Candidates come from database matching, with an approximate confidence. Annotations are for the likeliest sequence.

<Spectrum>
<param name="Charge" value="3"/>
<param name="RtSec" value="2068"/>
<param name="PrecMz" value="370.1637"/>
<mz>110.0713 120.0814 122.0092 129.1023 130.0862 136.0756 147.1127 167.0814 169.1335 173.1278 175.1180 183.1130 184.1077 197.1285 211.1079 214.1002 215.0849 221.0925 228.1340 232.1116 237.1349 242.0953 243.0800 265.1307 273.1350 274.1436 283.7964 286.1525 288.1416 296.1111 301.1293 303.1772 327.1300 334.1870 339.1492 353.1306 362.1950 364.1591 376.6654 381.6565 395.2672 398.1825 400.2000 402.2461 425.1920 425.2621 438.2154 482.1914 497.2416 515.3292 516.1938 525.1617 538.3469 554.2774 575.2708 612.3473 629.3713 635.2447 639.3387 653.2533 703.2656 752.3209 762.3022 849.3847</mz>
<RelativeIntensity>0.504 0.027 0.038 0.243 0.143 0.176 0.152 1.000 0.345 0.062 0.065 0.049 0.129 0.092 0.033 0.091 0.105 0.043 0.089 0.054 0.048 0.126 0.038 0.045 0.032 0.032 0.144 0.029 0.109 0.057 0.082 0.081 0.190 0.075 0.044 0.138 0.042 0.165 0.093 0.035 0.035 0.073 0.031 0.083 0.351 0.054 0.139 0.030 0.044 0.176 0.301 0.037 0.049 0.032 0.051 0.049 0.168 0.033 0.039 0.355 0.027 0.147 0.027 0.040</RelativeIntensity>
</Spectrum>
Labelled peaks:
147.1127  y1+ +K
296.1111  y2+ +C(mmts)
353.1306  y3+ +G
516.1938  y4+ +Y
653.2533  y5+ +H
327.1300  y5++
752.3209  y6+ +V
376.6654  y6++
425.1920  y7++ +P
283.7964  y7+++
129.1023  y1-H2O+
130.0862  y1-NH3+
242.0953  b2-H2O+
243.0800  b2-NH3+
339.1492  b3-H2O+
438.2154  b4-H2O+
575.2708  b5-H2O+
288.1416  b5-H2O++
398.1825  b7-H2O++
232.1116  a2+
364.1591  precursor-H2O+++
169.1335  internal PV-CO
197.1285  internal PV
221.0925  internal YG
237.1349  internal VH
273.1350  internal HY-CO
301.1293  internal HY
334.1870  internal PVH
400.2000  internal VHY
703.2656  internal PVHYGC(mmts)
110.0713  imm. H
136.0756  imm. Y
Peptide candidates: {"QMPVHYGC(mmts)K": "99%"}
Modifications: methylthio (MMTS) blocking on C8
Chemical formula: C47H73N13O12S3
Monoisotopic mass: 1107.4664 Da
Error: +2.6 ppm
Cleavages seen: 7 of 8
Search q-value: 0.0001
Source protein: 2-oxoisovalerate dehydrogenase subunit alpha, mitochondrial (Bckdha, P11960)
Species: Rattus norvegicus
Precursor neutral mass: 1107.469 Da

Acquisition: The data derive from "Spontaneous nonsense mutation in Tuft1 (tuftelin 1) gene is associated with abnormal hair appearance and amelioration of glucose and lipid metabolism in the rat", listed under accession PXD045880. The sample was taken from Rattus norvegicus. The sample: strain: BXH6 recombinant inbred; material: liver; genotype: wild type. The enzyme used for digestion was trypsin. Instrument: Orbitrap Exploris 480, HCD.